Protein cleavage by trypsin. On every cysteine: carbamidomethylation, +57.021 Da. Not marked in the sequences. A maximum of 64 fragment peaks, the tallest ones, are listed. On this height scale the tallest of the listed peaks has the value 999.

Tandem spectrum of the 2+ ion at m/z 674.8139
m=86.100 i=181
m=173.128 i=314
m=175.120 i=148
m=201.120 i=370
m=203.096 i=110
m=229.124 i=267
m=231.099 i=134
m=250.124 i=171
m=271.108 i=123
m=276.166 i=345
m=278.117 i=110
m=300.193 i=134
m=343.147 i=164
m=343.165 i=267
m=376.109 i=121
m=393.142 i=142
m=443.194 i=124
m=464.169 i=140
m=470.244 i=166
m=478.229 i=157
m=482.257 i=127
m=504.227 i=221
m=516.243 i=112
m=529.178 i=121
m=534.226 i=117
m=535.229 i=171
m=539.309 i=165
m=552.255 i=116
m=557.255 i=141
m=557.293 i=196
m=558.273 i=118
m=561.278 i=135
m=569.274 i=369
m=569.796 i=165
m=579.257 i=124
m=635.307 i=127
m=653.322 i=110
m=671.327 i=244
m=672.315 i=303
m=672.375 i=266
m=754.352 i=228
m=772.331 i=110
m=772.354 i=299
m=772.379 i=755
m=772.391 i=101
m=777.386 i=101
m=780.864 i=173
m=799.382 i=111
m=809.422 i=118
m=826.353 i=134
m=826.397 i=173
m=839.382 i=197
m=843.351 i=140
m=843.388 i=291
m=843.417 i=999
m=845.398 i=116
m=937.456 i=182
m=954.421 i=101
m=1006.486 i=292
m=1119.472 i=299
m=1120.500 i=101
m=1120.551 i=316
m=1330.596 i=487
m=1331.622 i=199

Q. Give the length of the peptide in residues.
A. It contains 11 residues.

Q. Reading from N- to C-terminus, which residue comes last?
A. Arginine (R).

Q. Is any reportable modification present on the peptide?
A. No, nothing to report.

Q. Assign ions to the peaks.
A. 175.120: y1, 276.166: y2, 843.417: y7, 1006.486: y8, 1120.500: y9, 229.124: b2, 343.165: b3, 826.397: y7-NH3, 552.255: y9-NH3^2, 579.257: b10-NH3^2, 201.120: a2, 393.142: int(DNY), 86.100: imm. L/I

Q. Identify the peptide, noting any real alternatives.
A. LDNYTTNNHTR, near certain, 98%